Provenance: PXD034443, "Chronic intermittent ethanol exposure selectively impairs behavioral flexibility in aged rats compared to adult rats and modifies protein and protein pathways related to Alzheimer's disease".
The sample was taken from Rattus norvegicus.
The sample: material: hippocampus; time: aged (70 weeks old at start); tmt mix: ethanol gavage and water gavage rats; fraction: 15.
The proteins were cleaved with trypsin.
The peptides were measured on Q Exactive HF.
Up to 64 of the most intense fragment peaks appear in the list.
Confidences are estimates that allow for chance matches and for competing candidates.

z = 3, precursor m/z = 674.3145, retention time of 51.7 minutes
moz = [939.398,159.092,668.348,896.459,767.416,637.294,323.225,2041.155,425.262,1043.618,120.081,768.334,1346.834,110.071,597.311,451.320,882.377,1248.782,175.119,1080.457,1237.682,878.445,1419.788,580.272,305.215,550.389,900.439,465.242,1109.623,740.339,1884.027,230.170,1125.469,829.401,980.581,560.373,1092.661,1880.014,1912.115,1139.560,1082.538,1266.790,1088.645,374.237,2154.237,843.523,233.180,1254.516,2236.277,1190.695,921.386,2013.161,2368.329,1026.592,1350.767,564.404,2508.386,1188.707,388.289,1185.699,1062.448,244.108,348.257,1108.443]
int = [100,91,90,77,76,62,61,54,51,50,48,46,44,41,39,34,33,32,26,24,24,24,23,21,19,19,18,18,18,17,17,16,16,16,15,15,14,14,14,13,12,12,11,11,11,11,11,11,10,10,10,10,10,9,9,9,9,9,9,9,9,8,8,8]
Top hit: (+304.21)-C(+57.02)DGMNGWEVAGDHIR [99%]
Mods: a TMTpro tag on the N-terminus and carbamidomethylation on C1
Calculated mass: 2019.9216 Da
Precursor mass error: +0.0 ppm
Backbone bonds with an ion: 12 of 14
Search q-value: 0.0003
Residues whose order the peaks leave open: G11-D12, H13-I14
Fragment matches: 110.071 is H immonium, 159.092 is W immonium, 175.119 is y1, 244.108 is internal GW, 305.215 is cleaved tag, 425.262 is y3, 465.242 is b1, 580.272 is b2, 597.311 is y5, 637.294 is b3, 668.348 is y6, 740.339 is a4, 767.416 is y7, 768.334 is b4, 878.445 is y8-H2O, 882.377 is b5, 896.459 is y8, 921.386 is b6-H2O, 939.398 is b6, 1082.538 is y9, 1108.443 is b7-NH3, 1125.469 is b7, 1139.560 is y10, 1254.516 is b8